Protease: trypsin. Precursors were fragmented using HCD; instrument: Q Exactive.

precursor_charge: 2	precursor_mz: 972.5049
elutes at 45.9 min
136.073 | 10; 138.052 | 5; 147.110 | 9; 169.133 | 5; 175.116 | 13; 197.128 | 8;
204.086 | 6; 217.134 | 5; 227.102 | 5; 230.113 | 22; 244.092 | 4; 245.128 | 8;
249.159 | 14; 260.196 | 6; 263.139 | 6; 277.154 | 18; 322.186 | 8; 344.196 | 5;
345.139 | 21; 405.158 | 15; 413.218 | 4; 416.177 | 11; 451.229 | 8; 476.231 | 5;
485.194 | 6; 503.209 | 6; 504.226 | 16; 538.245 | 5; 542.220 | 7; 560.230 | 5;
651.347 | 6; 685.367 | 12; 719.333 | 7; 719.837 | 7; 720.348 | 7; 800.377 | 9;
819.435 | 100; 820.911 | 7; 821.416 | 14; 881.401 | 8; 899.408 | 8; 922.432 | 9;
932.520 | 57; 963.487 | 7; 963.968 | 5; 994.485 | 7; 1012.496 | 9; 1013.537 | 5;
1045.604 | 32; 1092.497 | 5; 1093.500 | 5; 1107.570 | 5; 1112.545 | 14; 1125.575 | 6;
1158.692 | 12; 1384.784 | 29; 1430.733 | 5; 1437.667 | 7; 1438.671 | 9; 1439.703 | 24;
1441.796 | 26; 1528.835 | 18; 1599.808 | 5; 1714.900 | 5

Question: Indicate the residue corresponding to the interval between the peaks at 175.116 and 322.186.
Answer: A residue mass of 147.068, that of phenylalanine (F), matches the observed gap of 147.070.

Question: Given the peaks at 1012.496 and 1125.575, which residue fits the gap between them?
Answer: Subtraction gives 113.079, which matches the residue mass of leucine or isoleucine (L/I) (113.084).

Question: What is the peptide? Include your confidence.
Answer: TQDASGPELILPASIEFR (confidence 99%)

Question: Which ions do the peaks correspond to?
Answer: y1 175.116 | PE internal 227.102 | b2 230.113 | QD internal 244.092 | y2 322.186 | b3 345.139 | b4 416.177 | y3 451.229 | b5-H2O 485.194 | b5 503.209 | b6-H2O 542.220 | b6 560.230 | y5 651.347 | y7 819.435 | b9-H2O 881.401 | b9 899.408 | y8 932.520 | b10-H2O 994.485 | b10 1012.496 | y9 1045.604 | b11-H2O 1107.570 | b11 1125.575 | y10 1158.692 | y12 1384.784 | y13 1441.796 | y14 1528.835 | y16 1714.900